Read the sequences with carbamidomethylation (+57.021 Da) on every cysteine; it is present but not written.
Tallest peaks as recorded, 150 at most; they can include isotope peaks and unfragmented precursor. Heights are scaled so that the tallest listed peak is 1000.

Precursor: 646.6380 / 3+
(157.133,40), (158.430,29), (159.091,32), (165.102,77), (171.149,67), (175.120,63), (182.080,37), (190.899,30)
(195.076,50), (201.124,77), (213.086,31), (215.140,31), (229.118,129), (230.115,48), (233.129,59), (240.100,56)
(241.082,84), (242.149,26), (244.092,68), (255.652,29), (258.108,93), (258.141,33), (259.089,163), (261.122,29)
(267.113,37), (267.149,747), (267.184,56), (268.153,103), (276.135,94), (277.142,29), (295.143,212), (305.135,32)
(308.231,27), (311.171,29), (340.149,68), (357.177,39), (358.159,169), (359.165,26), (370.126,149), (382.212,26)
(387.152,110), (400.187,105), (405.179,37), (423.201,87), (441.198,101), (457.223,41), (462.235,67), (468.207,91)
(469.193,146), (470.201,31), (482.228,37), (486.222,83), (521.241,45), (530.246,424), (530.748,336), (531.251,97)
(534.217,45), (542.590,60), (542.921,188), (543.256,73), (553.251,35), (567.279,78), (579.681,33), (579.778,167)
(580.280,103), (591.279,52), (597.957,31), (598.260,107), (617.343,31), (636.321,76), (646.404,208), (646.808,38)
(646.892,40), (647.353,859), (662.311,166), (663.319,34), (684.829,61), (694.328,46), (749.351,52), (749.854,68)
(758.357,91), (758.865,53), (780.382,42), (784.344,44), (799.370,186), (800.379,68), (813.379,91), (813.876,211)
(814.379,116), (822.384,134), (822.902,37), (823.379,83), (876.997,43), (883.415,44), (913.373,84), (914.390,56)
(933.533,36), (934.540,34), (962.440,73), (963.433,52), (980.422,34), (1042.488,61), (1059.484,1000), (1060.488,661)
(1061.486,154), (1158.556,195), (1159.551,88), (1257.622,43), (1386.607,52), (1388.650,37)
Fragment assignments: 159.091 immonium W, 201.124 int. EV-CO, 229.118 int. EV, 230.115 int. QE-CO, 233.129 int. PY-CO, 258.108 int. QE, 258.141 y(2)-H2O, 261.122 int. PY, 267.149 a(2), 268.153 a(2) isotope, 276.135 int. FQ, 295.143 b(2), 340.149 int. EEV-H2O, 358.159 int. EEV, 359.165 int. EEV isotope, 387.152 int. QEE, 400.187 y(6)++, 423.201 b(3), 462.235 y(3), 521.241 y(8)-H2O++, 530.246 y(8)++, 530.748 y(8)++ isotope, 531.251 y(8)++ 2nd isotope, 534.217 int. FQEE, 579.778 y(9)++, 580.280 y(9)++ isotope, 591.279 y(4), 598.260 int. PYHAE, 662.311 y(5), 663.319 y(5) isotope, 684.829 y(11)-H2O++, 749.351 y(12)-H2O++, 749.854 y(12)-H2O++ isotope, 758.357 y(12)++, 758.865 y(12)++ isotope, 784.344 int. PYHAEW, 799.370 y(6), 800.379 y(6) isotope, 813.379 y(13)-H2O++, 813.876 y(13)-NH3++, 814.379 y(13)-NH3++ isotope, 822.384 y(13)++, 962.440 y(7), 1059.484 y(8), 1060.488 y(8) isotope, 1061.486 y(8) 2nd isotope, 1158.556 y(9), 1159.551 y(9) isotope, 1257.622 y(10)
Suggested sequence: FFQEEVVPYHAEWEK
Estimated probability: 0.99
Could also be: n/a
PTMs: none; Matched intensity: 62%; Species: Cricetulus griseus; Neutral mass: 1936.892 Da

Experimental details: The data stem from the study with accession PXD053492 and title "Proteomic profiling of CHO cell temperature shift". Sample from Cricetulus griseus. Experimental condition: strain: CHO-K1 (monoclonal antibody producing); material: cells; medium: SFM-II; treatment: temperature shift to 31 °C. Proteins were cut into peptides with trypsin. Precursors were fragmented using HCD; instrument: Orbitrap Eclipse.